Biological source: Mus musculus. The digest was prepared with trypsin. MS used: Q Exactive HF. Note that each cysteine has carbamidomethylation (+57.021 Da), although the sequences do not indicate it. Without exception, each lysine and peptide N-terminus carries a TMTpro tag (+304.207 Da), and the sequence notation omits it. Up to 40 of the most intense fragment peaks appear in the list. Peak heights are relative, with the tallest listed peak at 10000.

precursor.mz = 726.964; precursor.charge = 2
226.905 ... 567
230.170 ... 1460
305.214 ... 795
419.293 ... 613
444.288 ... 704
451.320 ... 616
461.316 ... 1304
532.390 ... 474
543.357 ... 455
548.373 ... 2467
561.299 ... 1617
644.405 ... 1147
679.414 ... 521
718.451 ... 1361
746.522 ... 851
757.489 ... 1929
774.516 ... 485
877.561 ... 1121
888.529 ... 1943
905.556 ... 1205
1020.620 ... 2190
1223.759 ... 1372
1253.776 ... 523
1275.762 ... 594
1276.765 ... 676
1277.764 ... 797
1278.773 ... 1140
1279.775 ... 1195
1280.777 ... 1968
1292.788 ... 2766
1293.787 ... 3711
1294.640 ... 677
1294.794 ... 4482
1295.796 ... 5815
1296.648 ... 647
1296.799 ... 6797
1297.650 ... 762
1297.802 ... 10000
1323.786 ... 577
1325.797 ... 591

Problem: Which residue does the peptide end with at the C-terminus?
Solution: Residue: lysine (K).

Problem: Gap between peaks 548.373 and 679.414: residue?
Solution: The match is methionine (M): gap 131.041, residue mass 131.040.

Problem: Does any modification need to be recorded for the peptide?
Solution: No, there is none to report.

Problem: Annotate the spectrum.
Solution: 451.320: y1+ +K; 548.373: y2+ +P; 679.414: y3+ +M; 461.316: b1+ +R; 774.516: b4+ +VTI; 905.556: b5+ +M; 543.357: b2-NH3+; 644.405: b3-NH3+; 757.489: b4-NH3+; 888.529: b5-NH3+; 532.390: a2+; 746.522: a4+; 877.561: a5+; 718.451: precursor-NH3++; 305.214: cleaved tag

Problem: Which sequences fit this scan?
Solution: {"RVTIMPK": "secure, 99%"}

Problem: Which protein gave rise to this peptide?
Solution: Histone H3.3 (H3-3a, P84244), residues 117 to 123 (other genes whose proteins hold it: 9).

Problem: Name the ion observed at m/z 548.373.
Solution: Ion: y2+. m/z: 548.373. Corresponds to the last 2 residues (PK), charge 1+.

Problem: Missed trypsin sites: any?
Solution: Missed cleavages: 1; C-terminal to R1.

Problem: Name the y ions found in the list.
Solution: y1, y2 and y3.